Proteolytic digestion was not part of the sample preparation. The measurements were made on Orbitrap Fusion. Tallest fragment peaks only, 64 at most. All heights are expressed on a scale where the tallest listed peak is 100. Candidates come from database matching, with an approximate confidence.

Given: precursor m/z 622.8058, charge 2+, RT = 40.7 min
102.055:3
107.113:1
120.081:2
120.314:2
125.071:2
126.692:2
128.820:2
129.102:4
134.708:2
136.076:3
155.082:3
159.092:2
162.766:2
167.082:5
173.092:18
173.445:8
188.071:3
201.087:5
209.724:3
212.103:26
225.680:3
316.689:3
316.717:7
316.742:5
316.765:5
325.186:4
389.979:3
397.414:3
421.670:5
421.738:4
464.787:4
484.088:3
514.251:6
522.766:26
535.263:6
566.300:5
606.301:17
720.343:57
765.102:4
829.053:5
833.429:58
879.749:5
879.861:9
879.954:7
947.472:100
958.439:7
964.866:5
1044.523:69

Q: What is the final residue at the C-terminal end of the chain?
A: Residue: tryptophan (W).

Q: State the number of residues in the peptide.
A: Residue count: 11.

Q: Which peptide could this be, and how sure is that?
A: AEPNINARSSW [0.99]

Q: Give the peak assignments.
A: y8 (947.47), y9 (1044.52), y7 (833.43), y6 (720.34), y9++ (522.77), PN internal (212.10), a2 (173.09), y5 (606.30), y9-NH3++ (514.25), y4 (535.26), b2 (201.09), PNI internal (325.19), E immonium (102.06), W immonium (159.09)

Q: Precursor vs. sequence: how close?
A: Calc. m/z 622.8046, error +2.0 ppm.